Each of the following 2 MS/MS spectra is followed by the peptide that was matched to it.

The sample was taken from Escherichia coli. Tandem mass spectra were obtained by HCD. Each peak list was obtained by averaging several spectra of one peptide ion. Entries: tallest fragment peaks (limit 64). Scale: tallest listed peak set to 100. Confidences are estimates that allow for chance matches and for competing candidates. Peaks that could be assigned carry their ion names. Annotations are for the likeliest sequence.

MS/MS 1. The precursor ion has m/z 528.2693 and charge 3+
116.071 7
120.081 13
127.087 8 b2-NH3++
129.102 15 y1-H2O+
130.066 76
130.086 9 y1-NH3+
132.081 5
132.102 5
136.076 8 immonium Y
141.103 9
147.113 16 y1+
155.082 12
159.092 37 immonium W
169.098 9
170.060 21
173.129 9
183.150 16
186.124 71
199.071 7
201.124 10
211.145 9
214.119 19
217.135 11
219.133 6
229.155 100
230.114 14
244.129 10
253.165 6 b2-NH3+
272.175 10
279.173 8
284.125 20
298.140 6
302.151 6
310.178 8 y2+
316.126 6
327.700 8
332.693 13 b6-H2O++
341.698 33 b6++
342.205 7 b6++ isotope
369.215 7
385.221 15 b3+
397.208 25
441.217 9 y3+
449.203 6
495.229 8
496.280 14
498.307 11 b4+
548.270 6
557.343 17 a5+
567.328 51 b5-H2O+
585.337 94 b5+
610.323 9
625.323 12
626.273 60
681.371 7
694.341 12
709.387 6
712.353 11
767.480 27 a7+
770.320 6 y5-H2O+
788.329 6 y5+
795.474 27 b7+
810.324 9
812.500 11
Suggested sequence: LRDLSPLW(diox)EMYK
Probability correct: 90%
Close rivals: LRDLSPLWEM(diox)YK (10%)
The doubt is over which residue is modified.
Explained intensity: 38% | Taxon: Escherichia coli

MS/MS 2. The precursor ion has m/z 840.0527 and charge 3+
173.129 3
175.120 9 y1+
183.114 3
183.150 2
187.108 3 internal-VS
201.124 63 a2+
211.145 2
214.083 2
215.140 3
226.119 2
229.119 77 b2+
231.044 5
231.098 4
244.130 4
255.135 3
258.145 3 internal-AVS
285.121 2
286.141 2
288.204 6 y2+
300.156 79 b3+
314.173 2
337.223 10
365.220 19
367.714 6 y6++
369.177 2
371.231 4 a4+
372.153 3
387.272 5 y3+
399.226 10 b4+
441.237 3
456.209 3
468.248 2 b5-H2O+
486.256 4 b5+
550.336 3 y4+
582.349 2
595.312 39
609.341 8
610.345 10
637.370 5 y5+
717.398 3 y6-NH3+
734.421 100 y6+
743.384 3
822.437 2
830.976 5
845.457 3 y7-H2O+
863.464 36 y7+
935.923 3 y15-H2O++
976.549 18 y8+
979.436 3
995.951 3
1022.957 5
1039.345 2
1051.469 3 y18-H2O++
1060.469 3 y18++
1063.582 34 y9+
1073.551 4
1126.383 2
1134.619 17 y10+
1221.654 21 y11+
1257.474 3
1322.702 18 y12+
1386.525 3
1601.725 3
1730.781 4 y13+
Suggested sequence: DLAVSSGSAC(gsh)TSASLEPSYVLR
Probability correct: 99%
Explained intensity: 75% | Taxon: Escherichia coli